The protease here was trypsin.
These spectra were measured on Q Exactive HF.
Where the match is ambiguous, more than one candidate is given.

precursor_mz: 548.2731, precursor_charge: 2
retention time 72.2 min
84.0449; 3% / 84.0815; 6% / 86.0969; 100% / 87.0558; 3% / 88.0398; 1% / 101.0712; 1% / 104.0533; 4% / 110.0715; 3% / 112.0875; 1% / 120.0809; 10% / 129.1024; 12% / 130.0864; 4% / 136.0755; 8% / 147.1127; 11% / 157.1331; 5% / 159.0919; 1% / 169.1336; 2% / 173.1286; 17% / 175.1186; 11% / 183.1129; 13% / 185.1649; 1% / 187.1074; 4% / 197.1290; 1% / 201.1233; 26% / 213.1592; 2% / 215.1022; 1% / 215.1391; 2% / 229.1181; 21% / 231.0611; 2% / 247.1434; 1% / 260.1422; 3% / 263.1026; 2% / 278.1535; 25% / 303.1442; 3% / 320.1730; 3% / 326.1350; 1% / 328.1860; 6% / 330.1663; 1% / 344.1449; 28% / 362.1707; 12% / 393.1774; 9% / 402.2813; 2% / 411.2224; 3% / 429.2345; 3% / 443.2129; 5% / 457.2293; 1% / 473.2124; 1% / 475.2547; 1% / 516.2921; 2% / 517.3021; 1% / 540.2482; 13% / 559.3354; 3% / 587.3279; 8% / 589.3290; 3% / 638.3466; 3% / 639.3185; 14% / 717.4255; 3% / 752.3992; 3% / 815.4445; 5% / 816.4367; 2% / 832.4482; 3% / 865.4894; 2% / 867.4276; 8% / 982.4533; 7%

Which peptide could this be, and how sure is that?
LDDIVFDMK 0.99

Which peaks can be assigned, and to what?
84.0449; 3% none / 84.0815; 6% imm. K-NH3 / 86.0969; 100% imm. L/I / 87.0558; 3% none / 88.0398; 1% imm. D / 101.0712; 1% none / 104.0533; 4% imm. M / 110.0715; 3% none / 112.0875; 1% none / 120.0809; 10% imm. F / 129.1024; 12% y1-H2O / 130.0864; 4% y1-NH3 / 136.0755; 8% none / 147.1127; 11% y1 / 157.1331; 5% none / 159.0919; 1% none / 169.1336; 2% none / 173.1286; 17% none / 175.1186; 11% none / 183.1129; 13% none / 185.1649; 1% internal IV-CO / 187.1074; 4% none / 197.1290; 1% none / 201.1233; 26% a2 / 213.1592; 2% internal IV / 215.1022; 1% none / 215.1391; 2% none / 229.1181; 21% b2 / 231.0611; 2% internal DD / 247.1434; 1% internal VF / 260.1422; 3% y2-H2O / 263.1026; 2% internal FD / 278.1535; 25% y2 / 303.1442; 3% none / 320.1730; 3% none / 326.1350; 1% b3-H2O / 328.1860; 6% internal DIV / 330.1663; 1% none / 344.1449; 28% b3 / 362.1707; 12% internal VFD / 393.1774; 9% y3 / 402.2813; 2% none / 411.2224; 3% none / 429.2345; 3% a4 / 443.2129; 5% internal DDIV / 457.2293; 1% b4 / 473.2124; 1% none / 475.2547; 1% internal DIVF / 516.2921; 2% none / 517.3021; 1% none / 540.2482; 13% y4 / 559.3354; 3% none / 587.3279; 8% none / 589.3290; 3% none / 638.3466; 3% none / 639.3185; 14% y5 / 717.4255; 3% none / 752.3992; 3% y6 / 815.4445; 5% none / 816.4367; 2% none / 832.4482; 3% none / 865.4894; 2% none / 867.4276; 8% y7 / 982.4533; 7% y8

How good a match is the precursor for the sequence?
Theory gives m/z 548.2732; the error is then -0.1 ppm.